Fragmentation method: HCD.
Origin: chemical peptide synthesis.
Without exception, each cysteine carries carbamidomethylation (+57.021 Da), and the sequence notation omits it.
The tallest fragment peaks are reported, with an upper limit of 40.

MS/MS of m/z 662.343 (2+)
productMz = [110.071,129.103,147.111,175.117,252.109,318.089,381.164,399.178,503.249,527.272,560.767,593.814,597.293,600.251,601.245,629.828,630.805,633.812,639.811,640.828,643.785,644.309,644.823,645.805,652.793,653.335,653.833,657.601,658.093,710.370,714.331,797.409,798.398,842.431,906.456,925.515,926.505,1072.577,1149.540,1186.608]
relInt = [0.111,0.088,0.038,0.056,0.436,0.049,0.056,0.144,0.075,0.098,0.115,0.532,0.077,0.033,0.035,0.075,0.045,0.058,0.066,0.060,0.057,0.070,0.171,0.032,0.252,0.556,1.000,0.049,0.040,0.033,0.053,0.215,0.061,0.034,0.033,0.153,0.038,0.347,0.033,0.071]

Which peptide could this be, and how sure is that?
HNFKSLTSFSR
Posterior probability: 99%
Also possible: nothing close

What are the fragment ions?
175.12 y1 +R; 597.29 y5; 710.37 y6 +L; 797.41 y7 +S; 925.52 y8 +K; 1072.58 y9 +F; 1186.61 y10 +N; 593.81 y10(2+); 252.11 b2 +HN; 399.18 b3 +F; 527.27 b4 +K; 381.16 b3-18; 653.34 precursor-18(2+); 653.83 precursor-17(2+); 110.07 imm H

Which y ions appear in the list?
y1, y5, y6, y7, y8, y9 and y10.

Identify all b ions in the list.
b2, b3 and b4.